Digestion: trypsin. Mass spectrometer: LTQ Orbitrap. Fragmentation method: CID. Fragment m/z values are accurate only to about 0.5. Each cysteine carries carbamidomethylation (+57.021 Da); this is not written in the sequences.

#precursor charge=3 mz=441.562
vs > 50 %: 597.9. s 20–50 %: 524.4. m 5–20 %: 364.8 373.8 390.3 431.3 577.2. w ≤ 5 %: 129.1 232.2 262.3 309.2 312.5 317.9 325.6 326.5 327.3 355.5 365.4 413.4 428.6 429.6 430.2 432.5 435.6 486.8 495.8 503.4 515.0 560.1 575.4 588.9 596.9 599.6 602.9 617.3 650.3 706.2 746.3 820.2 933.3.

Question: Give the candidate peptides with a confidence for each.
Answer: KFGEDENLKSR
Confidence: secure
Not ruled out: none close

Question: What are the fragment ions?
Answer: 262.3 [y2], 390.3 [y3], 309.2 [y5^2], 373.8 [y6^2], 431.3 [y7^2], 495.8 [y8^2], 524.4 [y9^2], 597.9 [y10^2], 577.2 [b5], 364.8 [y6-18^2], 588.9 [y10-18^2]

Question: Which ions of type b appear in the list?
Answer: b5.

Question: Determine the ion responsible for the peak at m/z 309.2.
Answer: m/z 309.2 corresponds to y5^2, i.e. the last 5 residues (NLKSR), charge 2+.

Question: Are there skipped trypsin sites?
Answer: 2 missed, following K1 and K9.